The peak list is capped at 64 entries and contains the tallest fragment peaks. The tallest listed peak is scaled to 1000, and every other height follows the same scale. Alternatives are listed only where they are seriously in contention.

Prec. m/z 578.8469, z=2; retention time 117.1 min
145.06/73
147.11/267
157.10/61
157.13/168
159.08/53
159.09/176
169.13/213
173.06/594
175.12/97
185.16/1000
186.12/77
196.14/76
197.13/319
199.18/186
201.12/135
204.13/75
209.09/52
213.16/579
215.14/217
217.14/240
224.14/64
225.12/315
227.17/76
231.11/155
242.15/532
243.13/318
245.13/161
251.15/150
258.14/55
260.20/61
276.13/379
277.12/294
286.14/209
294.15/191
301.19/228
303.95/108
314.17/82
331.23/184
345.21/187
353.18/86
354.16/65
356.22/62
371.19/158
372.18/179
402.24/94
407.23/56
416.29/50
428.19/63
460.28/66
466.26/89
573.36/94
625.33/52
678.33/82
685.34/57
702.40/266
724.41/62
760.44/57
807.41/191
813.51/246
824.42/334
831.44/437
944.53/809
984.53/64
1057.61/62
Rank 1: VLLEELEALK
Conf.: 99%
Modified residues: none | Theoretical neutral mass: 1155.6751 Da | Explained intensity: 34% | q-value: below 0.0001 | Protein: A-kinase anchor protein 9 (AKAP9, Q99996) | Location: 1655-1664 | Order taken from the database: none
Explained peaks:
* 147.11 = y1
* 185.16 = a2
* 213.16 = b2
* 260.20 = y2
* 314.17 = internal LEA
* 331.23 = y3
* 354.16 = internal LEE-H2O
* 372.18 = internal LEE
* 460.28 = y4
* 573.36 = y5
* 702.40 = y6
* 831.44 = y7
* 944.53 = y8
* 1057.61 = y9

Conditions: Organism(s): Homo sapiens. The study asks how loss of the E3 ubiquitin ligase TRAF7, mutated in meningioma, rewires the proteome of primary meningeal cells. These shotgun proteome runs likely compare TRAF7 knockdown (shTRAF7) with GFP control knockdown (shGFP), in triplicate. Sample details: material: primary meningeal cells; extract: tryptic digest, total proteome. The digestion used trypsin. For these measurements the instrument was Q Exactive HF.